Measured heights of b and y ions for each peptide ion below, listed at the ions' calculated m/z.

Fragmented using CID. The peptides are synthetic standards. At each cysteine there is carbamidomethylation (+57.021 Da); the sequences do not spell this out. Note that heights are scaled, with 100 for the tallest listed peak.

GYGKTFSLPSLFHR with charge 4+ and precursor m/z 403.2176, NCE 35
136.074 22 immonium Y
156.593 1 y2++
175.119 8 y1+
191.448 1 y4+++
221.092 30 b2+
230.127 2 y3++
252.810 13 y6+++
254.132 1 b5++
278.114 1 b3+
286.669 1 y4++
290.505 3 y7+++
312.178 3 y2+
319.515 2 y8+++
327.666 7 b6++
330.185 2 y5++
368.538 3 y9+++
371.182 4 b7++
378.711 100 y6++
406.208 1 b4+
427.724 7 b8++
435.253 11 y7++
444.919 2 y11+++
459.246 6 y3+
476.250 2 b9++
478.769 20 y8++
479.250 20 b13+++
507.256 1 b5+
518.281 7 y13+++
519.766 2 b10++
552.303 3 y9++
572.330 2 y4+
576.308 8 b11++
602.827 11 y10++
654.325 2 b6+
659.362 2 y5+
695.385 1 y12++
718.372 1 b13++
741.357 7 b7+
756.415 2 y6+
854.441 2 b8+
869.499 1 y7+
951.493 1 b9+
956.531 1 y8+

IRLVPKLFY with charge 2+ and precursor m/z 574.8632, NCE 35
182.081 5 y1+
270.192 6 b2+
290.202 1 b5++
329.150 50 y2+
354.250 2 b6++
383.277 4 b3+
410.792 21 b7++
440.271 1 y7++
442.234 3 y3+
482.345 100 b4+
484.326 76 b8++
518.321 1 y8++
570.329 1 y4+
579.398 2 b5+
667.381 32 y5+
707.493 61 b6+
766.450 1 y6+
820.577 83 b7+
879.534 4 y7+
967.645 4 b8+

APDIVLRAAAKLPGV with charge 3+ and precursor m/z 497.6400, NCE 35
169.097 3 b2+
175.108 1 y2+
257.173 1 y5++
272.160 7 y3+
284.124 6 b3+
292.692 1 y6++
328.211 1 y7++
383.235 4 b7++
385.245 2 y4+
397.208 5 b4+
418.753 3 b8++
441.780 5 y9++
454.272 5 b9++
489.790 1 b10++
498.322 1 y10++
513.340 3 y5+
547.856 29 y11++
553.838 1 b11++
584.377 5 y6+
604.398 23 y12++
609.361 1 b6+
610.380 6 b12++
655.414 1 y7+
658.906 1 b13++
661.911 100 y13++
687.417 2 b14++
710.438 17 y14++
726.451 3 y8+
765.462 1 b7+
836.499 1 b8+
907.536 1 b9+
978.573 1 b10+
995.636 1 y10+

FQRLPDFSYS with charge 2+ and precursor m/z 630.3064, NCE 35
269.113 8 y2+
276.134 3 b2+
356.145 3 y3+
379.203 1 b6++
432.235 5 b3+
452.737 1 b7++
496.253 7 b8++
503.214 5 y4+
545.319 23 b4+
556.772 1 y9++
577.785 100 b9++
618.241 1 y5+
642.372 1 b5+
715.293 19 y6+
757.399 10 b6+
828.377 4 y7+
904.468 18 b7+
984.479 8 y8+
991.500 21 b8+
1112.537 1 y9+
1154.563 1 b9+

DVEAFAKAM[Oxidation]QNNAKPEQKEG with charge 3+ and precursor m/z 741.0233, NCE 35
215.103 7 b2+
333.177 8 y3+
344.145 20 b3+
344.169 20 y6++
408.217 4 y7++
415.182 26 b4+
461.235 11 y4+
490.231 1 b9++
554.261 3 b10++
557.778 6 y10++
562.251 11 b5+
590.278 1 y5+
611.282 10 b11++
633.288 18 b6+
668.304 6 b12++
687.331 85 y6+
695.325 33 y12++
703.822 41 b13++
730.844 21 y13++
761.383 3 b7+
767.870 2 b14++
794.891 25 y14++
815.426 18 y7+
816.396 6 b15++
830.410 69 y15++
832.420 9 b8+
880.917 25 b16++
886.463 11 y8+
903.944 92 y16++
939.462 74 y17++
944.947 21 b17++
979.455 9 b9+
1000.506 18 y9+
1003.984 100 y18++
1008.994 77 b18++
1073.515 1 b19++
1107.514 6 b10+
1114.549 3 y10+
1221.557 4 b11+
1242.607 1 y11+
1335.600 2 b12+
1389.643 3 y12+
1406.637 7 b13+
1460.680 1 y13+
1534.732 4 b14+
1588.775 1 y14+

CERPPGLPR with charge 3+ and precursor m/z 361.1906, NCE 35
136.589 6 y2++
175.119 7 y1+
193.132 2 y3++
221.642 1 y4++
223.594 3 b3++
270.169 10 y5++
272.121 100 b4++
272.172 100 y2+
290.081 11 b2+
320.647 3 b5++
349.158 38 b6++
385.256 11 y3+
396.746 90 y7++
405.700 13 b7++
442.277 35 y4+
446.182 12 b3+
454.226 2 b8++
461.267 63 y8++
539.330 19 y5+
543.234 3 b4+
636.383 3 y6+
640.287 1 b5+
697.309 6 b6+
792.484 1 y7+
810.393 1 b7+

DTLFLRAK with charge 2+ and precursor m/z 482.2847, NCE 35
147.113 5 y1+
217.082 12 b2+
218.150 5 y2+
244.171 4 y4++
317.705 7 y5++
330.166 9 b3+
374.247 62 y6++
374.251 62 y3+
409.232 3 b7++
424.771 100 y7++
477.234 1 b4+
487.335 25 y4+
590.318 5 b5+
634.404 90 y5+
746.420 9 b6+
747.488 27 y6+
817.457 12 b7+
848.535 1 y7+

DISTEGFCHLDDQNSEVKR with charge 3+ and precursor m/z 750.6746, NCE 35
229.118 3 b2+
303.214 1 y2+
316.150 1 b3+
366.704 1 y6++
402.282 2 y3+
417.198 1 b4+
430.733 3 y7++
488.246 5 y8++
524.214 1 b9++
531.325 2 y4+
545.760 3 y9++
546.241 3 b5+
580.756 1 b10++
602.302 2 y10++
603.262 1 b6+
618.357 3 y5+
732.400 5 y6+
816.833 1 b14++
824.381 5 y13++
852.892 42 y14++
860.349 3 b15++
860.458 3 y7+
910.361 1 b8+
917.413 21 y15++
924.871 1 b16++
967.937 22 y16++
974.405 1 b17++
975.485 4 y8+
1011.453 100 y17++
1038.452 1 b18++
1047.420 3 b9+
1067.995 1 y18++
1090.512 2 y9+
1160.504 1 b10+
1203.596 1 y10+
1275.531 1 b11+
1340.655 1 y11+
1390.558 4 b12+
1632.659 1 b14+
1719.692 1 b15+
1848.734 1 b16+

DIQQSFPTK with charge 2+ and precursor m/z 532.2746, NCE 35
229.118 23 b2+
246.644 3 y4++
248.160 5 y2+
290.160 1 y5++
345.213 90 y3+
354.190 1 y6++
357.177 20 b3+
418.219 100 y7++
474.761 9 y8++
485.235 12 b4+
492.282 52 y4+
572.267 37 b5+
579.314 47 y5+
707.372 59 y6+
719.336 18 b6+
816.389 3 b7+
835.431 57 y7+
917.436 6 b8+
948.515 1 y8+

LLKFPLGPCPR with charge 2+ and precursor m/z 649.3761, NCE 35
227.175 2 b2+
272.172 1 y2+
293.642 1 y5++
300.199 1 b5++
350.184 1 y6++
355.270 11 b3+
385.252 1 b7++
398.710 3 y7++
432.202 1 y3+
472.245 6 y8++
502.339 52 b4+
513.794 1 b9++
529.255 6 y4+
536.292 48 y9++
562.320 1 b10++
586.277 9 y5+
592.834 8 y10++
599.392 2 b5+
699.361 4 y6+
712.476 4 b6+
769.497 4 b7+
796.413 100 y7+
866.550 1 b8+
943.482 43 y8+
1026.580 1 b9+
1071.577 6 y9+
1123.633 1 b10+
1184.661 1 y10+